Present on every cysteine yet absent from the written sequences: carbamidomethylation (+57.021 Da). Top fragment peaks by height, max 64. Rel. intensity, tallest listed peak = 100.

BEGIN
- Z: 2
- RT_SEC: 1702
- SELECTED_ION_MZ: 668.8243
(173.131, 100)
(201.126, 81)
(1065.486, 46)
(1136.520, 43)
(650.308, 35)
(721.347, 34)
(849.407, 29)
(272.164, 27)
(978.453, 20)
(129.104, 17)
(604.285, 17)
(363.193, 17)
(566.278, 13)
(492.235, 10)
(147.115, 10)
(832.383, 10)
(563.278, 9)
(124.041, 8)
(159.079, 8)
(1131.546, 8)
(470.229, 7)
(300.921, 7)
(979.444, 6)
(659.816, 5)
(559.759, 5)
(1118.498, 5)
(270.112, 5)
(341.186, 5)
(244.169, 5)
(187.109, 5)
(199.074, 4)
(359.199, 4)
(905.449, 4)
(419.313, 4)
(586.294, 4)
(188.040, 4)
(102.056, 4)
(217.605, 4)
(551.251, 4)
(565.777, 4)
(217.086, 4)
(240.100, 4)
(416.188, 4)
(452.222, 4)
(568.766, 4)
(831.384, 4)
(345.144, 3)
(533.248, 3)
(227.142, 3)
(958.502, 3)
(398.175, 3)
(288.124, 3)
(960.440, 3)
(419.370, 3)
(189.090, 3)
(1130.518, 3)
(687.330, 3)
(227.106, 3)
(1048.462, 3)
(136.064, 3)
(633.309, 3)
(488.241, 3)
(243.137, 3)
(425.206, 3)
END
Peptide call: SLASEQASAESEK
Match confidence: 0.99
Elemental formula: C53H89N15O25
Precursor mass error: +13.9 ppm
Intensity explained: 80%
Bonds covered: 10 of 12
Residues the ladder does not order: S1-L2, S11-E12
Peaks accounted for:
m/z 147.115: y1
m/z 363.193: y3
m/z 492.235: y4
m/z 563.278: y5
m/z 650.308: y6
m/z 721.347: y7
m/z 849.407: y8
m/z 425.206: y8++
m/z 978.453: y9
m/z 1065.486: y10
m/z 533.248: y10++
m/z 1136.520: y11
m/z 568.766: y11++
m/z 201.126: b2
m/z 272.164: b3
m/z 359.199: b4
m/z 488.241: b5
m/z 129.104: y1-H2O
m/z 832.383: y8-NH3
m/z 960.440: y9-H2O
m/z 1048.462: y10-NH3
m/z 559.759: y11-H2O++
m/z 341.186: b4-H2O
m/z 470.229: b5-H2O
m/z 173.131: a2
m/z 244.169: a3
m/z 659.816: p-H2O++
m/z 159.079: internal AS
m/z 189.090: internal SE-CO
m/z 199.074: internal SE-H2O
m/z 217.086: internal SE
m/z 270.112: internal ASE-H2O
m/z 288.124: internal ASE
m/z 345.144: internal SEQ
m/z 102.056: imm. E

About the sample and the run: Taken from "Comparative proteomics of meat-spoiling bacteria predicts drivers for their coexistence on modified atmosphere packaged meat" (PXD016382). Sample conditions: material: bacterial cells; medium: meat simulation medium; time: exponential growth phase. The proteins underwent trypsin digestion. Precursors were fragmented using HCD; instrument: Q Exactive HF-X.